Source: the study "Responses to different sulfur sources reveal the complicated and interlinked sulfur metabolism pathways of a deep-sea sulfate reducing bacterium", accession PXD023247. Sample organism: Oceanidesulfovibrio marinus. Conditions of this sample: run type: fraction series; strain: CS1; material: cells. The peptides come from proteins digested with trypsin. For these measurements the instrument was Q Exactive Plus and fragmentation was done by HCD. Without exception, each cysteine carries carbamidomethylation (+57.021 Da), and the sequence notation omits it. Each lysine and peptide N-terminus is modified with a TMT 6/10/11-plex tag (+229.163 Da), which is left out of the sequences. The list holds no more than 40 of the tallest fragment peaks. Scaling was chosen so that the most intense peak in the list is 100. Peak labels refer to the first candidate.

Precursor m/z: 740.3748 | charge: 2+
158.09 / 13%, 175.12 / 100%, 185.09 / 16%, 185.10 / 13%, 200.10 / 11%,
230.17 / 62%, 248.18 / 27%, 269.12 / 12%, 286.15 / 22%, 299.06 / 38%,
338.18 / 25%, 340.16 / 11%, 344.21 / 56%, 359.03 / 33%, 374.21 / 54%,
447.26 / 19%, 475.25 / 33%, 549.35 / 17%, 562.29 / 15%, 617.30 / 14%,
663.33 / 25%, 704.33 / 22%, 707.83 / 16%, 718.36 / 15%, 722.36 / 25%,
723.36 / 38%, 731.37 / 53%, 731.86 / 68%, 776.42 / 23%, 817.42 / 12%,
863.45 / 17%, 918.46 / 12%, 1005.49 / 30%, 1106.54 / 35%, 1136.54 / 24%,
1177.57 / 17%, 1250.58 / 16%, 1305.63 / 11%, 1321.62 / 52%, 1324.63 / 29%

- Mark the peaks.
  y1 +R 175.12 | y3 +AQ 374.21 | y6 +GGE 617.30 | y7 +S 704.33 | y8 +L 817.42 | y9 +T 918.46 | y10 +S 1005.49 | y11 +M 1136.54 | b1 +N 344.21 | b2 +M 475.25 | b3 +S 562.29 | b4 +T 663.33 | b5 +L 776.42 | b6 +S 863.45 | b9 +GGE 1106.54 | b10 +A 1177.57 | b11 +Q 1305.63 | y1-NH3 158.09 | y2-NH3 286.15 | a2 447.26 | precursor-H2O^2+ 731.37 | precursor-NH3^2+ 731.86 | int AQ 200.10 | intact tag 230.17

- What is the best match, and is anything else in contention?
  NMSTLSGGEAQR
How sure: confident, 99%

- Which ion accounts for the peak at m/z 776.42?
  That's b5 at m/z 776.42, in other words the first 5 residues (NMSTL), charge 1+.